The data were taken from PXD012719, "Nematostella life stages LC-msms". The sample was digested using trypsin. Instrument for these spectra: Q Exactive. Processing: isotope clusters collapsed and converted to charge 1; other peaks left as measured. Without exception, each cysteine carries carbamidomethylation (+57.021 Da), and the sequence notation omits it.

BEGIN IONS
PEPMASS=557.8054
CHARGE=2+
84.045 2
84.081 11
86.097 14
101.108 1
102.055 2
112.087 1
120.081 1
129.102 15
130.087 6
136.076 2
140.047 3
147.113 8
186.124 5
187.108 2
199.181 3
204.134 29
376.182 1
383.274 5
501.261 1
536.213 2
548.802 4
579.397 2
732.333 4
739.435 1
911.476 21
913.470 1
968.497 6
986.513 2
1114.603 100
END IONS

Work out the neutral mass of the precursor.
Using (m/z − 1.00728) × 2, the mass is 1113.596 Da.

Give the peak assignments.
y1 at 147.11, y2 at 204.13, y4 at 376.18, y5 at 536.21, y7 at 732.33, y9++ at 501.26, b3 at 383.27, b5 at 579.40, b6 at 739.44, b8 at 911.48, b9 at 968.50, y1-H2O at 129.10, y1-NH3 at 130.09, y2-H2O at 186.12, y2-NH3 at 187.11, a2 at 199.18, prec-H2O++ at 548.80, prec at 1114.60, imm. K-NH3 at 84.08, imm. L/I at 86.10, imm. K at 101.11, imm. R-NH3 at 112.09

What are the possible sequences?
ILRPVCGDGK
Probability correct: 0.99

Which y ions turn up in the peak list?
y1, y2, y4, y5, y7 and y9.

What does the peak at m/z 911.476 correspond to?
The ion b8 accounts for m/z 911.476: the first 8 residues (ILRPVCGD), charge 1+.

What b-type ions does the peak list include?
b3, b5, b6, b8 and b9.

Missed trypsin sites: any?
None.